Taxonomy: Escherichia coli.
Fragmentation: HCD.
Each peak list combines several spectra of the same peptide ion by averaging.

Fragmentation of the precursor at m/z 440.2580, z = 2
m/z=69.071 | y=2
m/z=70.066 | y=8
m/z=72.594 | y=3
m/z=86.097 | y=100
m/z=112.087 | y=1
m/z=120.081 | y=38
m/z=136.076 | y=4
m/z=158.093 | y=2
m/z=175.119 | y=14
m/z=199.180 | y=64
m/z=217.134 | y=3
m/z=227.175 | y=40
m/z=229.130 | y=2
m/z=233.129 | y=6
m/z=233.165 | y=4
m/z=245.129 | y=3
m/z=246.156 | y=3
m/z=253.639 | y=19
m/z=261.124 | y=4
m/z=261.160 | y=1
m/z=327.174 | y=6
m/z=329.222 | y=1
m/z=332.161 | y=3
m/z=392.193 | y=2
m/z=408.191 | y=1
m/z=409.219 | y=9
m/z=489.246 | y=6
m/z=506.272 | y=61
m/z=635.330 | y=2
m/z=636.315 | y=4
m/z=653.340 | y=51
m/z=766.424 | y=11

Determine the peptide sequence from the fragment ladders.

The neutral mass is 878.501 Da for the 2+ precursor at m/z 440.2580.

y series from the C-terminal end, starting value H2O + H+ (19.018):
y1 175.119: +156.101 = R
y2 246.156: +71.037 = A
y3 409.219: +163.063 = Y
y4 506.272: +97.053 = P
y5 653.340: +147.068 = F
y6 766.424: +113.084 = L/I
MH+ exceeds the last y ion by 113.08, corresponding to L/I

Spectrum assigned to ILFPYAR (calc. 878.501 Da). The steps do not tell L from I, so the letters chosen there are not shown by the ladders.

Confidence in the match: very high, 99%
Matched peaks:
70.066	P immonium
86.097	L/I immonium
112.087	R-NH3 immonium
120.081	F immonium
136.076	Y immonium
158.093	y1-NH3
175.119	y1
199.180	a2
227.175	b2
229.130	y2-NH3
233.129	int PY-CO
233.165	int LF-CO
245.129	y4-NH3(2+)
246.156	y2
253.639	y4(2+)
261.124	int PY
261.160	int LF
327.174	y5(2+)
332.161	int PYA
392.193	y3-NH3
408.191	int FPY
409.219	y3
489.246	y4-NH3
506.272	y4
636.315	y5-NH3
653.340	y5
766.424	y6